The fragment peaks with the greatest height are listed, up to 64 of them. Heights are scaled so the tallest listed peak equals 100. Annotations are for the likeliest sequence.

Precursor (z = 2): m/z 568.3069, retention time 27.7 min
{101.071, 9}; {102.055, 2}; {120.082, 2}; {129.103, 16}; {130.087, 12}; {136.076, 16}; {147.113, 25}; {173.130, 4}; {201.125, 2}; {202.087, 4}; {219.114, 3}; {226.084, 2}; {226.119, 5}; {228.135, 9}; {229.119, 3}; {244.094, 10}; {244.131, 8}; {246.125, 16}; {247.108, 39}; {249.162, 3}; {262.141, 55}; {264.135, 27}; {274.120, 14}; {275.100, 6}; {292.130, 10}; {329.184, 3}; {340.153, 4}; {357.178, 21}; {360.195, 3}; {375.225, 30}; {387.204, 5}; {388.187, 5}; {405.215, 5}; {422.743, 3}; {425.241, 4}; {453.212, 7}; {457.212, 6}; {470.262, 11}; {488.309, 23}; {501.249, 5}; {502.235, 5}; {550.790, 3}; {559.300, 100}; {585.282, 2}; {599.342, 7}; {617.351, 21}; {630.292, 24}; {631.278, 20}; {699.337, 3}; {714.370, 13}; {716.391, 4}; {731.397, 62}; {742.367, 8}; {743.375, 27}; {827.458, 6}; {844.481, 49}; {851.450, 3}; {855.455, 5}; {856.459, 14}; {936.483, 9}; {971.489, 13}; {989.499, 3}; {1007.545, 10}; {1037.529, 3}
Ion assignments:
101.07: a1
102.06: immonium E
129.10: y1-H2O
130.09: y1-NH3
136.08: immonium Y
147.11: y1
201.13: int(ID-CO)
226.08: int(NE-H2O)
228.14: int(LN)
229.12: int(ID)
244.09: int(NE)
244.13: y2-H2O
262.14: y2
264.14: a2
274.12: b2-H2O
275.10: b2-NH3
292.13: b2
357.18: int(LNE)
375.23: y3
387.20: b3-H2O
388.19: b3-NH3
405.22: b3
422.74: y7 2+
470.26: int(LNEL)
488.31: y4
501.25: b4-H2O
502.24: b4-NH3
559.30: prec-H2O 2+
599.34: y5-H2O
617.35: y5
630.29: b5-H2O
631.28: b5-NH3
714.37: y6-NH3
731.40: y6
743.38: b6-H2O
827.46: y7-NH3
844.48: y7
856.46: b7-H2O
971.49: b8-H2O
989.50: b8
1007.55: y8
Possible peptides:
  QYLNELIDK (firm)
PTMs: none; Chemical formula: C51H82N12O17; Error: +6.3 ppm; Explained intensity: 84%; Bonds covered: 8 of 8; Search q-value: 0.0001; Observed mass: 1134.599 Da

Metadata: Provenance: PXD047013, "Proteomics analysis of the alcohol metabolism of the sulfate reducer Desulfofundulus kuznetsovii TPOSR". Sampled organism(s): Desulfofundulus sp. TPOSR. The sample: strain: TPOSR (DSM 110707); genome: GCF_011393055.1; material: cells; treatment: lactate (20 mM) as electron donor; time: mid-exponential phase. Digestion enzyme: trypsin. MS instrument: Orbitrap Exploris 480 | fragmentation: HCD.